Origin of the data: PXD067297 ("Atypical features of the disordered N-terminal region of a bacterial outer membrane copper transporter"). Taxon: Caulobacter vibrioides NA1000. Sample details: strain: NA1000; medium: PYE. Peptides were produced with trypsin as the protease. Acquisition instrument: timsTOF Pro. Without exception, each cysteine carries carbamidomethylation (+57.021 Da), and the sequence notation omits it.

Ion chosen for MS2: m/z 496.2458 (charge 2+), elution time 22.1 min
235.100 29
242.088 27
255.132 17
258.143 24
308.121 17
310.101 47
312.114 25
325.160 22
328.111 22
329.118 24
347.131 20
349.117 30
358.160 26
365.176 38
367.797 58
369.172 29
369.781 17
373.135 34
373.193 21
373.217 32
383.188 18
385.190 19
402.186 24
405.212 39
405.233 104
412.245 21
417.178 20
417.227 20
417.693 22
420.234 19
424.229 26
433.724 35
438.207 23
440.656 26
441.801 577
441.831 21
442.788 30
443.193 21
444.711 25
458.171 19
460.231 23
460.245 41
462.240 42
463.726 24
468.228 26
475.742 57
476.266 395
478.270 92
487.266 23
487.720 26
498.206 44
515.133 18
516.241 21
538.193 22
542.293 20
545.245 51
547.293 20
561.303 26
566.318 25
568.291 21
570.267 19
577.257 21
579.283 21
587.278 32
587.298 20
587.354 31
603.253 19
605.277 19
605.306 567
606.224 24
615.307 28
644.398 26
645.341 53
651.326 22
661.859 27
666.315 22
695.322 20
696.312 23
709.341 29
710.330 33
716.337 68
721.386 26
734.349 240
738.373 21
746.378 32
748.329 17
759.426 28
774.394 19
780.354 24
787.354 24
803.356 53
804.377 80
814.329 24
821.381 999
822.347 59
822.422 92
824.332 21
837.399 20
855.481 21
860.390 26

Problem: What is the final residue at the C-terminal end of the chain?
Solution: R = arginine.

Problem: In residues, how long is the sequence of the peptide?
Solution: Residue count: 9.

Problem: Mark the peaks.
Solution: 258.143 = b(3)+; 369.172 = b(4)-H2O+; 402.186 = y(7)-H2O++; 405.233 = y(3)+; 476.266 = y(4)+; 587.278 = b(6)+; 587.298 = y(5)-H2O+; 605.306 = y(5)+; 716.337 = y(6)-H2O+; 734.349 = y(6)+; 803.356 = y(7)-H2O+; 821.381 = y(7)+

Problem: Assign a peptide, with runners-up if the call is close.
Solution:
#1 GISEEAVMR - 99%

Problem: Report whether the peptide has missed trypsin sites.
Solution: No missed sites.

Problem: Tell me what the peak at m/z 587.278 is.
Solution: m/z 587.278 is due to b(6)+, that is, the first 6 residues (GISEEA), charge 1+.

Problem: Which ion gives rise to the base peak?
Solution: The peak at m/z 821.381 is y(7)+: the last 7 residues (SEEAVMR), charge 1+.

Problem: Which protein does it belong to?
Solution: D-xylose 1-dehydrogenase (CCNA_03495, A0A0H3CDF4), residues 210 to 218.